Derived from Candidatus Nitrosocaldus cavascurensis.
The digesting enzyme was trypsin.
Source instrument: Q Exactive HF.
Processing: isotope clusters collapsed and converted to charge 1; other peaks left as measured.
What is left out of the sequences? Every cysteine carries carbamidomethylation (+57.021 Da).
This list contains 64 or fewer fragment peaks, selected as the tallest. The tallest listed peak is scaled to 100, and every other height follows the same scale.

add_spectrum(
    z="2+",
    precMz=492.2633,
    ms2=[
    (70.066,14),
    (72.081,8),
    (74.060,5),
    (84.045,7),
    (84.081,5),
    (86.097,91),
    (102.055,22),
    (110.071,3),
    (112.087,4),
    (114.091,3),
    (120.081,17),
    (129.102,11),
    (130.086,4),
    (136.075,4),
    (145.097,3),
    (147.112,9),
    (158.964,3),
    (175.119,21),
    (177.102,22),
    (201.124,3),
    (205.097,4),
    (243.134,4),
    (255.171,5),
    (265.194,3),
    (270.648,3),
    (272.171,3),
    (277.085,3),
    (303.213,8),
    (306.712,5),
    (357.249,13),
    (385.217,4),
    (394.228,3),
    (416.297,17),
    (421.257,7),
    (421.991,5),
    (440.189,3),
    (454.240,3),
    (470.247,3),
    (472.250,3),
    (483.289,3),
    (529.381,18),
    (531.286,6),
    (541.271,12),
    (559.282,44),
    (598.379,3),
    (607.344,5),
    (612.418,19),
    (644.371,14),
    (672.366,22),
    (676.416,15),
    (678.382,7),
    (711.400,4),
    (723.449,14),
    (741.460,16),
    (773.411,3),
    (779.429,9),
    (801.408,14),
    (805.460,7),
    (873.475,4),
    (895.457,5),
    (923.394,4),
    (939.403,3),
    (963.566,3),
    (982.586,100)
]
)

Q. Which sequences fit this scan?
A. GFTASYPIK (confident, 99%)

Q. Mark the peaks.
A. 86.10 Imm-L/I | 177.10 a2 | 120.08 Imm-F | 70.07 Imm-P | 357.25 y3 | 129.10 y1-H2O | 779.43 y7 | 147.11 y1 | 678.38 y6 | 84.08 Imm-K-NH3 | 74.06 Imm-T | 607.34 y5 | 205.10 b2 | 136.08 Imm-Y | 130.09 y1-NH3

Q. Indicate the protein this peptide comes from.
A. Protein translocase subunit SecY (secY, A0A2K5AP63), residues 268 to 276.